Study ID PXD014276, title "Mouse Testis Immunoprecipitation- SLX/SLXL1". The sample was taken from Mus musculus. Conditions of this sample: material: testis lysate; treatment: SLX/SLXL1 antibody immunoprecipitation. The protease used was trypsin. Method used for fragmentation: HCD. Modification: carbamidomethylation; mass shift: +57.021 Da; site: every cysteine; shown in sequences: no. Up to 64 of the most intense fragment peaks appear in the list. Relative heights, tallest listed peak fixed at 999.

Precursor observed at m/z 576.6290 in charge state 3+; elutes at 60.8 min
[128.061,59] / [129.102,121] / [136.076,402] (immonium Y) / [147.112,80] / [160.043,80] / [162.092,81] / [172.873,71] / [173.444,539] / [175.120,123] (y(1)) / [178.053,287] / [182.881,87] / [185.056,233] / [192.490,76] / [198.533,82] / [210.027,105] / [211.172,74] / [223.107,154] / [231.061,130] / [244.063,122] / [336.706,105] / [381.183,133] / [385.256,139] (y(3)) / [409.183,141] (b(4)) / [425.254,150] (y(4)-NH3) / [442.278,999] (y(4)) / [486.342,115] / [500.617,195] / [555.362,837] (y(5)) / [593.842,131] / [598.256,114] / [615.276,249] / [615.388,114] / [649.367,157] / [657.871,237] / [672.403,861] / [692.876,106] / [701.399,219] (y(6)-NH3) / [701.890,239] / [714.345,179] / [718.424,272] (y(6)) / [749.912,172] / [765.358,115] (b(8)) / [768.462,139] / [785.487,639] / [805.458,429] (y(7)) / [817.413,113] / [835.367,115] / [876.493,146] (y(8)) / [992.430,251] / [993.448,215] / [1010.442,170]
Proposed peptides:
* SPSHSPATSASYIGPIR (99%)
Monoisotopic mass: 1726.8638 Da; Matched intensity: 36%; Organism: Mus musculus; Neutral mass: 1726.865 Da